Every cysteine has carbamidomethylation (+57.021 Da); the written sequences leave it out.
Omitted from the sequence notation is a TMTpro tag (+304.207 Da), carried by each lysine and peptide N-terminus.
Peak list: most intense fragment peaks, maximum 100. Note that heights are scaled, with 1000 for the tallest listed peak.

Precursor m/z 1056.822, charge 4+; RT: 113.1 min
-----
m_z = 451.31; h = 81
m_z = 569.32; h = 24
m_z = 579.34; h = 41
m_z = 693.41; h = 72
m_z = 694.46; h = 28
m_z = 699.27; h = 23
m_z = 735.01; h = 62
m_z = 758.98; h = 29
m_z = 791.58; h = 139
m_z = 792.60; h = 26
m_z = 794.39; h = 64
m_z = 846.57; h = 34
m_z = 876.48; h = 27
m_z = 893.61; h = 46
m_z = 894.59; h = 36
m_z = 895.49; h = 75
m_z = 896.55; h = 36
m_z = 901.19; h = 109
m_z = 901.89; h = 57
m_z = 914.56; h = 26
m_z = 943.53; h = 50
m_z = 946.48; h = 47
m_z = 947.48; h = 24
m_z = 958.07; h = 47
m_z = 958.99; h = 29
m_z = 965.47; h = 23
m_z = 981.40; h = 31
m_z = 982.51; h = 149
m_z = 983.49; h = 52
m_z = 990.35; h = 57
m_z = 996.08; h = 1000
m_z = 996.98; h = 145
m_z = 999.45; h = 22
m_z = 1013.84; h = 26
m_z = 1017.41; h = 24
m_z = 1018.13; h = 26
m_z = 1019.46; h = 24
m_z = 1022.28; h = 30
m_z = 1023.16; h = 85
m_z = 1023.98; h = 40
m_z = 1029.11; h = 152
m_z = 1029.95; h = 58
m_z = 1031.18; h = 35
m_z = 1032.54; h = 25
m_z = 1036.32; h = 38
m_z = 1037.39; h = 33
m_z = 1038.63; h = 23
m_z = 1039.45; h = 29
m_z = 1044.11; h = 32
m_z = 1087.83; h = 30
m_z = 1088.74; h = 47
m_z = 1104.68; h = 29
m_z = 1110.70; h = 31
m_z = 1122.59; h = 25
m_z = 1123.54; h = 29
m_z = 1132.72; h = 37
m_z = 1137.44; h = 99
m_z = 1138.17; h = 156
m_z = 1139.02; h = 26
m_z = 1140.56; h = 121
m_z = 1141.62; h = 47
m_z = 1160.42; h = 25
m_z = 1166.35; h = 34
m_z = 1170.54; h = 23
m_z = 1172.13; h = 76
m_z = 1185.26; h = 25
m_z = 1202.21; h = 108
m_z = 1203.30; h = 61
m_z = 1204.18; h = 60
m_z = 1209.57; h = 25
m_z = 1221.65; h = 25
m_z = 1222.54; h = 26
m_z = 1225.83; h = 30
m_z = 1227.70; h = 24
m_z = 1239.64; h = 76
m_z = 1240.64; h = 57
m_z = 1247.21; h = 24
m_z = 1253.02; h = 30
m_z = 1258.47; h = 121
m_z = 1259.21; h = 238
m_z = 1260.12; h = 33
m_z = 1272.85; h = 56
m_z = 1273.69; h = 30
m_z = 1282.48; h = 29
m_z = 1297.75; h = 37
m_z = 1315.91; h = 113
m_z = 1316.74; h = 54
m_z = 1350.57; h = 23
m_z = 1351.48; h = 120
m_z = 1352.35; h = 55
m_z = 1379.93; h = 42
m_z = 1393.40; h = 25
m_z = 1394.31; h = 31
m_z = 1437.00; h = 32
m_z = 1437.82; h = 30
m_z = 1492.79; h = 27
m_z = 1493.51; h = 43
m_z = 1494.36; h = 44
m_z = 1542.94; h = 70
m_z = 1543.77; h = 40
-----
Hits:
#1 SKPTDIFAIGFEEMVELNAGNIVSASTTNQK [very strong, 99%]
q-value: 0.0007
From protein: Synaptojanin-1 (SYNJ1, O43426)
Position in protein: 579-609
Marked peaks: 451.31 y1+, 579.34 y2+, 693.41 y3+, 694.46 y3+ M+1, 791.58 b9++, 794.39 y4+, 895.49 y5+, 896.55 y5+ M+1, 965.47 y6-NH3+, 982.51 y6+, 983.49 y6+ M+1, 996.08 b22+++, 1122.59 y8-H2O+, 1123.54 y8-NH3+, 1137.44 b15++, 1140.56 y8+, 1141.62 y8+ M+1, 1202.21 b16++, 1221.65 y9-H2O+, 1239.64 y9+, 1240.64 y9+ M+1, 1258.47 b17++, 1315.91 b18++, 1351.48 b19++

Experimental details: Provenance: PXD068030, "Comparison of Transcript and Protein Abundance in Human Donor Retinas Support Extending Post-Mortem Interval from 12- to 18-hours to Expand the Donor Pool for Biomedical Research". Sample origin: Homo sapiens. The sample: material: retina (macular punch inferior to fovea); mixed in multiplex: post-mortem interval 12 h and 18 h, 7 donors; fraction: high pH fraction 34% acetonitrile. Proteins were subjected to digestion with trypsin. Measured on Orbitrap Eclipse (CID). The fragment scans are low resolution (about ±0.5 m/z).